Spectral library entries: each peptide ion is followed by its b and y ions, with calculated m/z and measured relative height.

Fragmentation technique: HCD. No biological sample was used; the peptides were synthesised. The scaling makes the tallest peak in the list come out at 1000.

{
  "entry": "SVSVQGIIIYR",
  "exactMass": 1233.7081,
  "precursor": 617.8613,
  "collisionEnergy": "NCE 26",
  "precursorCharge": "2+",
  "masses": [1048.615,961.583,897.540,862.515,784.456,734.456,677.434,671.372,574.345,564.350,558.288,524.811,501.267,481.295,451.266,431.761,373.208,338.182,274.140,187.108,175.119],
  "heights": [695,171,7,1000,15,968,121,30,21,384,25,118,67,74,203,222,84,162,245,528,48],
  "ann": ["y9","y8","b9","y7","b8","y6","y5","b7","y10++","y4","b6","y9++","b5","y8++","y3","y7++","b4","y2","b3","b2","y1"]
}

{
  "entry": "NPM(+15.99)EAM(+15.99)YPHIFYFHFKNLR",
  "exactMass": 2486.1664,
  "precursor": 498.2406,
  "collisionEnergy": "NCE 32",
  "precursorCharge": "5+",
  "masses": [1271.668,1124.600,891.467,814.468,809.936,761.409,692.880,677.409,643.659,636.338,594.647,562.804,559.218,540.293,530.341,507.942,488.181,481.272,462.256,407.738,402.246,359.138,339.208,288.203,272.161,212.103,175.119],
  "heights": [157,75,92,267,375,346,515,673,234,979,152,516,230,913,458,1000,408,326,84,621,257,60,242,183,40,162,487],
  "ann": ["y9","y8","y13++","y6","y12++","y11++","y10++","y5","y14+++","y9++","y13+++","y8++","b5","y12+++","y4","y11+++","b4","y7++","y10+++","y6++","y3","b3","y5++","y2","y6+++","b2","y1"]
}

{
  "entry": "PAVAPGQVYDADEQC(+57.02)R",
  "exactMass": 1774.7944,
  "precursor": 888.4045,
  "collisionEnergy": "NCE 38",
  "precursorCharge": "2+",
  "masses": [1508.643,1437.606,1340.554,1283.532,1155.474,1056.405,893.342,778.315,719.307,707.278,592.251,463.208,339.203,335.150,268.166,175.119,169.097],
  "heights": [99,519,128,34,111,301,139,439,33,69,365,121,147,57,590,95,1000],
  "ann": ["y13","y12","y11","y10","y9","y8","y7","y6","y12++","y5","y4","y3","b4","y2","b3","y1","b2"]
}

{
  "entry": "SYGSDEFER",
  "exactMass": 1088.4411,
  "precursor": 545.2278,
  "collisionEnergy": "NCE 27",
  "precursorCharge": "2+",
  "masses": [1002.416,839.353,782.332,695.299,580.273,510.183,501.712,451.230,420.180,395.156,391.669,308.124,304.162,251.103,175.119],
  "heights": [12,1000,102,79,57,4,59,37,6,6,1,44,13,159,22],
  "ann": ["y8","y7","y6","y5","y4","b5","y8++","y3","y7++","b4","y6++","b3","y2","b2","y1"]
}

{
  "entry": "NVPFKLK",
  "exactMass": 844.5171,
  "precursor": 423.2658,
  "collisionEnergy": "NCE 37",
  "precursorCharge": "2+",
  "masses": [731.481,632.413,535.360,388.292,366.244,316.710,311.171,260.197,214.119,147.113],
  "heights": [13,1000,502,750,6,485,15,778,455,339],
  "ann": ["y6","y5","y4","y3","y6++","y5++","b3","y2","b2","y1"]
}

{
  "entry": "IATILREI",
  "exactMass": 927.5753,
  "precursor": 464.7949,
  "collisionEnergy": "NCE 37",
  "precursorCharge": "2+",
  "masses": [815.499,797.488,744.461,668.445,643.414,530.330,417.246,399.248,322.211,286.176,261.145,185.128,132.102],
  "heights": [715,270,1000,6,383,889,280,66,8,92,21,402,25],
  "ann": ["y7","b7","y6","b6","y5","y4","y3","b7++","y5++","b3","y2","b2","y1"]
}